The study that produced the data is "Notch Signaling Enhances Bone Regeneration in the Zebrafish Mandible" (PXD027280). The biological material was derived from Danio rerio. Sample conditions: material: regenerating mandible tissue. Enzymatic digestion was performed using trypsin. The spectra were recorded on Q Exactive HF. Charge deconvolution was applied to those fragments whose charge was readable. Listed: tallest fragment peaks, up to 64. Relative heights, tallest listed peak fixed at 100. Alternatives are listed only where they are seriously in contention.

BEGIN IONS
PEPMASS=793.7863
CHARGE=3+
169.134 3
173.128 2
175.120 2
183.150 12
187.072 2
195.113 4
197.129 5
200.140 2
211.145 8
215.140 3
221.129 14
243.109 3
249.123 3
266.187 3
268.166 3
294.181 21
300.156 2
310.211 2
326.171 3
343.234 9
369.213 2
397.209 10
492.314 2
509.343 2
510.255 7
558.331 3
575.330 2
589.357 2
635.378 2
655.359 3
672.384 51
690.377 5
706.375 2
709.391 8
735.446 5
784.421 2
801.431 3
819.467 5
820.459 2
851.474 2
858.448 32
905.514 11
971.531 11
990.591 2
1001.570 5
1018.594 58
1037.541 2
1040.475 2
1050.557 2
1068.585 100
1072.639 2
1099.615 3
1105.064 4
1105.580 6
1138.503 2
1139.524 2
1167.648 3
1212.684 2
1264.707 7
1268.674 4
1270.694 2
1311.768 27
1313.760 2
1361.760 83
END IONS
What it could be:
* AKPSPIDPVIPPVPLGEPPVGFR: 99%
Explained intensity: 83% | Cleavages seen: 13 of 22 | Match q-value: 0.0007 | Protein match: Pyruvate carboxylase (pcxa, A0A0R4IFJ4) | Position in protein: 522-544 | Residues the ladder does not order: A1-K2, P3-D7, P8-V9, P19-F22
Assignments: y_1 = 175.120; y_5 = 575.330; y_6 = 672.384; y_7 = 801.431; y_8 = 858.448; y_9 = 971.531; y_10 = 1068.585; y_11 = 1167.648; y_12 = 1264.707; y_13 = 1361.760; b_2 = 200.140; b_7 = 709.391; b_9 = 905.514; b_10 = 1018.594; b_11^2+ = 558.331; b_13 = 1311.768; y_6-17 = 655.359; b_10-17 = 1001.570; int PV-28 = 169.134; int PI-28 = 183.150; int GE = 187.072; int PP = 195.113; int PV = 197.129; int PI = 211.145; int PLG = 268.166; int PPV = 294.181; int LGE = 300.156; int PVI = 310.211; int PID = 326.171; int PLGE = 397.209; int PSPID = 510.255; int PIDPVI = 635.378